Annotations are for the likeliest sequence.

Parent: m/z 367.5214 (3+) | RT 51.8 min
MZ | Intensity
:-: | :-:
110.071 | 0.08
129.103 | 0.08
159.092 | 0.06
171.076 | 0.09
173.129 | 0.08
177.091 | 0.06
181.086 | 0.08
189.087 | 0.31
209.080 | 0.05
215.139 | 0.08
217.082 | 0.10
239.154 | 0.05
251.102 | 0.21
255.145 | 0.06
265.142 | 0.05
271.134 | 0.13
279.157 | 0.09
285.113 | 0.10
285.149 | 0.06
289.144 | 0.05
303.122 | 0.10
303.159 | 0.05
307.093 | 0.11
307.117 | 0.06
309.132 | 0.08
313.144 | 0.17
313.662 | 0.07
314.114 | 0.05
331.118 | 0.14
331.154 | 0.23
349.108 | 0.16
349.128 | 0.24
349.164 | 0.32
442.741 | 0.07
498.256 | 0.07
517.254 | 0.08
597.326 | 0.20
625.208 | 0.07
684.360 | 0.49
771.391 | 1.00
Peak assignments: 110.071 imm H, 159.092 imm W, 189.087 a_2, 217.082 b_2, 255.145 y_2, 442.741 y_7^2, 498.256 y_8-H2O^2, 517.254 internal-SSWR, 597.326 y_4, 684.360 y_5, 771.391 y_6
Top candidate: SELSSWRHV (firm)
Mods: none; Elemental formula: C48H73N15O15; Intensity explained: 45%; Cleavages seen: 5 of 8; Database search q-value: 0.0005; From protein: SUN domain-containing protein 1 (SUN1, O94901); Location: 487-495; Taxon: Homo sapiens; Measured neutral mass: 1099.542 Da; Residues the ladder does not order: S1-E2, W6-R7, H8-V9

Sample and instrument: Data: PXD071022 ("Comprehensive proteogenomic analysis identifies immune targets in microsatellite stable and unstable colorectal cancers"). Taxon: Homo sapiens. These are peptides measured without any protease digest. Instrument: Orbitrap Ascend.